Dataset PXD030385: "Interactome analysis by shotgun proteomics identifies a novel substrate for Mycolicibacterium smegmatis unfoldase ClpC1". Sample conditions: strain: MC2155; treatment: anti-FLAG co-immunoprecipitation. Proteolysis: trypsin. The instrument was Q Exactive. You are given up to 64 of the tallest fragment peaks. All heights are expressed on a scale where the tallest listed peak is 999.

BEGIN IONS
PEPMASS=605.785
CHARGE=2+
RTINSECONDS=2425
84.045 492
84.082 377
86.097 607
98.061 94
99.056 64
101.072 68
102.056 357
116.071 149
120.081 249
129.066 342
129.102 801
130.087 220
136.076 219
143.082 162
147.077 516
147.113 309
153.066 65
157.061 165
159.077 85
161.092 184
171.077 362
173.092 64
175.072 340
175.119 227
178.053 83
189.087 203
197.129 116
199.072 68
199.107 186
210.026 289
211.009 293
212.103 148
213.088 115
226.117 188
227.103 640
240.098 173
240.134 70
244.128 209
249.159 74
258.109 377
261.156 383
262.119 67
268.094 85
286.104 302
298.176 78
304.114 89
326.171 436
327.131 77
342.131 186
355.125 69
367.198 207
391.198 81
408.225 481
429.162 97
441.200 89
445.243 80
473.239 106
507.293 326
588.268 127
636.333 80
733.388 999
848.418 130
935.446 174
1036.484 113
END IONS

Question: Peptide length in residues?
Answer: Length: 11 residues.

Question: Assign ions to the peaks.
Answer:
147.11: y(1)
261.16: y(2)
408.23: y(3)
507.29: y(4)
636.33: y(5)
733.39: y(6)
367.20: y(6) 2+
848.42: y(7)
935.45: y(8)
175.07: b(2)
129.10: y(1)-H2O
130.09: y(1)-NH3
244.13: y(2)-NH3
391.20: y(3)-NH3
157.06: b(2)-H2O
258.11: b(3)-H2O
147.08: a(2)
286.10: TSD-H2O internal
304.11: TSD internal
326.17: PEV internal
342.13: DPE internal
429.16: SDPE internal
441.20: DPEV internal
473.24: PEVF internal
84.05: E-H2O immonium
84.08: K-NH3 immonium
102.06: E immonium
120.08: F immonium

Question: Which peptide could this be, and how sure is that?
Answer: SSTSDPEVFNK (0.99)

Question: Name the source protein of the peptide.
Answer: Bacterial extracellular solute-binding protein, family protein 5 (MSMEG_4999, A0R261), residues 213 to 223.

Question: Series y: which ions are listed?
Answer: y1, y2, y3, y4, y5, y6, y7 and y8.

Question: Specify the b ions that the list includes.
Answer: b2.

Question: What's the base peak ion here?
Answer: m/z 733.388 is labelled y(6), which refers to the last 6 residues (PEVFNK), charge 1+.